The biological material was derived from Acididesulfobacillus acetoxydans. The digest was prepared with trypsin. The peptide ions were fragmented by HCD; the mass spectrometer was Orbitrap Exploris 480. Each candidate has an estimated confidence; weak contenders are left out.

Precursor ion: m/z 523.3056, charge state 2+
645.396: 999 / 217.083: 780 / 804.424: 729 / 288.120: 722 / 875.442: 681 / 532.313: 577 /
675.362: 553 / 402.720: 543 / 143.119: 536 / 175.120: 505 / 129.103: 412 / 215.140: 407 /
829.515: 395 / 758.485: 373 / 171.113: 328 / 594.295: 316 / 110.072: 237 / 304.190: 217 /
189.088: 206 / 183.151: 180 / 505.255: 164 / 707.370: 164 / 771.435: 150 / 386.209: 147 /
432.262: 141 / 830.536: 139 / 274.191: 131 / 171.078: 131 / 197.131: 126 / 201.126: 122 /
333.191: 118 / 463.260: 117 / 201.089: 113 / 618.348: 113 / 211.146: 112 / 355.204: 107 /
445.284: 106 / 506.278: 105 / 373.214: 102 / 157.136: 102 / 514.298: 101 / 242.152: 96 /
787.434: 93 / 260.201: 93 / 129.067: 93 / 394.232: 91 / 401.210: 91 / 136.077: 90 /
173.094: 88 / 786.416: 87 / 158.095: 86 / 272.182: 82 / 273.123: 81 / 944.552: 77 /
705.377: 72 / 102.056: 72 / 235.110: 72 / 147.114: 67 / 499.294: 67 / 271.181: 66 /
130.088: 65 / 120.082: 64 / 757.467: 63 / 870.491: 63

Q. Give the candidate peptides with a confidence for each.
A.
1. TDAILSGQLK, 90%

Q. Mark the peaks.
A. 129.103 [y1-H2O] | 130.088 [y1-NH3] | 147.114 [y1] | 189.088 [a2] | 217.083 [b2] | 260.201 [y2] | 273.123 [internal SGQ] | 288.120 [b3] | 373.214 [a4] | 386.209 [internal LSGQ] | 401.210 [b4] | 445.284 [y4] | 514.298 [p-H2O++] | 532.313 [y5] | 645.396 [y6] | 758.485 [y7] | 786.416 [b8] | 829.515 [y8] | 944.552 [y9]